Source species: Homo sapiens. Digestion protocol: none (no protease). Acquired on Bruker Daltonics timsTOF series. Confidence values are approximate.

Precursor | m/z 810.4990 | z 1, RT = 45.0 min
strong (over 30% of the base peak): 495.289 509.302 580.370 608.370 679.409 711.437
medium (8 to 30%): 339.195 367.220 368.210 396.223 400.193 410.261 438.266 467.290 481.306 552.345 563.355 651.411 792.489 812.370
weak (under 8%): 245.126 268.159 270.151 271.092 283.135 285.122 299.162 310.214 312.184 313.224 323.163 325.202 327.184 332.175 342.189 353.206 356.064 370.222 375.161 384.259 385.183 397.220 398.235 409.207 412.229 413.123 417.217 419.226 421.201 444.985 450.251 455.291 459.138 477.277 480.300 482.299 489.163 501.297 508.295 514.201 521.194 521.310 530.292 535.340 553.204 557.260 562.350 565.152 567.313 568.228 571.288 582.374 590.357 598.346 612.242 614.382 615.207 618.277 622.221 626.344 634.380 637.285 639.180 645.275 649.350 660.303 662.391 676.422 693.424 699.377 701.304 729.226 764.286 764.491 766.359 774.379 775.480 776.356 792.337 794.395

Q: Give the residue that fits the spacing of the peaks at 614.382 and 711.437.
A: The residue matching the gap of 97.055 is proline (P), residue mass 97.053.

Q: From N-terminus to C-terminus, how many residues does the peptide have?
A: Its length is 9 residues.

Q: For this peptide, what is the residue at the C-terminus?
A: L/I, leucine or isoleucine.

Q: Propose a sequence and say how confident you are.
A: VPLGAGIAL
Confidence: high, 99%

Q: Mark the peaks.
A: {"501.30": "y6", "614.38": "y7", "711.44": "y8", "310.21": "b3", "438.27": "b5", "495.29": "b6", "608.37": "b7", "679.41": "b8", "477.28": "b6-H2O", "590.36": "b7-H2O", "467.29": "a6", "580.37": "a7", "651.41": "a8", "792.49": "p-H2O", "268.16": "internal PLG", "339.20": "internal PLGA", "396.22": "internal PLGAG", "509.30": "internal PLGAGI", "397.22": "internal PLGAG isotope"}

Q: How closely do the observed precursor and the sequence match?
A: Since the calculated m/z is 810.5084, the error works out to -11.6 ppm.

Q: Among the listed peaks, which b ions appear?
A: b3, b5, b6, b7 and b8.

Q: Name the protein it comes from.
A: Pyruvate dehydrogenase E1 component subunit alpha, somatic form, mitochondrial (PDHA1, P08559), residues 171 to 179.

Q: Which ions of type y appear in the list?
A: y6, y7 and y8.